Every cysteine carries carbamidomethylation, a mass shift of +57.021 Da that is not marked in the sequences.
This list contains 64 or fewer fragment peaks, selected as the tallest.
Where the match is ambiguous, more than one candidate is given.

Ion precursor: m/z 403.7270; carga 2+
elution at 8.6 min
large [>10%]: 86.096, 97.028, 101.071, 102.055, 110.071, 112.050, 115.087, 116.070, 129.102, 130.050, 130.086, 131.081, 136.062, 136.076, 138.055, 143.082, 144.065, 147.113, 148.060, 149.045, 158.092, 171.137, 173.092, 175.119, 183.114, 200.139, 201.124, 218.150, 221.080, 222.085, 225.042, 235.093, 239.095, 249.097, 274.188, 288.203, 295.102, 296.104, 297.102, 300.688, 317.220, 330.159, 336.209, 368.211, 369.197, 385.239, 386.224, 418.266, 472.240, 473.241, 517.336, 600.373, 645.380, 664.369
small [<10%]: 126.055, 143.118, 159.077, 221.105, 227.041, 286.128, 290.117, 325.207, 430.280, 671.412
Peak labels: 147.113 is y1 +K, 218.150 is y2 +A, 317.220 is y3 +V, 418.266 is y4 +T, 517.336 is y5 +V, 664.369 is y6 +M[Oxidation], 368.211 is y7^2 +A, 143.082 is b2 +AA, 290.117 is b3 +M[Oxidation], 129.102 is y1-H2O, 130.086 is y1-NH3, 200.139 is y2-H2O, 201.124 is y2-NH3, 600.373 is y6-CH4SO, 671.412 is y7-CH4SO, 336.209 is y7-CH4SO^2, 115.087 is a2
Ranked matches:
- AAM[Oxidation]VTVAK [99%]
Modifications: oxidation on M3 | Chemical formula: C34H63N9O11S | Calculated mass: 805.4368 Da | Share of listed intensity explained: 32% | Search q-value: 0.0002 | Protein match: Protein GrpE (grpE, Q7ABI1) | Taxon: Escherichia coli

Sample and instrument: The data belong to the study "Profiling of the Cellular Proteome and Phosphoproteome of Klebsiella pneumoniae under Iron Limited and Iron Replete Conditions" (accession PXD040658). Sample origin: Escherichia coli. Digestion: trypsin. Instrument: Orbitrap Exploris 240; fragmentation: HCD.